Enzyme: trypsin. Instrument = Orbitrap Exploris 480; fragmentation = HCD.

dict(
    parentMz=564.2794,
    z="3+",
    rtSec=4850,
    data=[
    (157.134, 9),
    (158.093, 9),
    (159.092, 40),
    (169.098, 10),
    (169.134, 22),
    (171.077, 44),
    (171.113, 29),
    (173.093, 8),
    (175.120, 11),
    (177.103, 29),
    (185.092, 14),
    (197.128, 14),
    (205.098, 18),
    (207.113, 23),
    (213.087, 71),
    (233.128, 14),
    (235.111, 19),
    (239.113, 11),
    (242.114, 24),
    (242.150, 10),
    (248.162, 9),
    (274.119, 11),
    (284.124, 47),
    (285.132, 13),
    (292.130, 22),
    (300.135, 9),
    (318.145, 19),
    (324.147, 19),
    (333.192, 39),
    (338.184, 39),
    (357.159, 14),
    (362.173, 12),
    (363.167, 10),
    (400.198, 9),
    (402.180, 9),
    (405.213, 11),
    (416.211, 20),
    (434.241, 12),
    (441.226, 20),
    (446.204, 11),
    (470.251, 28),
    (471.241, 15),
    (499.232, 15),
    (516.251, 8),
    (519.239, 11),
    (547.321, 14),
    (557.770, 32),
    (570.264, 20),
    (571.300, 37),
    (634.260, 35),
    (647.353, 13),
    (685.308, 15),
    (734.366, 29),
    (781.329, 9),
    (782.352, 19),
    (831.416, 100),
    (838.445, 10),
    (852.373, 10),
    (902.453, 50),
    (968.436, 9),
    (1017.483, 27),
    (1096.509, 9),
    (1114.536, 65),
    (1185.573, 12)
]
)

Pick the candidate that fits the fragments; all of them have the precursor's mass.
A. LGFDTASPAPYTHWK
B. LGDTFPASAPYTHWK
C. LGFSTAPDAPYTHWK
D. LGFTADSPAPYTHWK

C (LGFSTAPDAPYTHWK).

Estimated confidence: 0.99
Fragment assignments:
immonium W: 159.092
b2: 171.113
internal GFS-18: 274.119
internal APD: 284.124
internal GFS: 292.130
y2: 333.192
internal PYT: 362.173
internal YTH: 402.180
b4: 405.213
y6^2+: 416.211
y3: 470.251
internal PYTH: 499.232
y9^2+: 557.770
y4: 571.300
internal PYTHW: 685.308
y5: 734.366
y6: 831.416
y7: 902.453
y8: 1017.483
y9: 1114.536
y10: 1185.573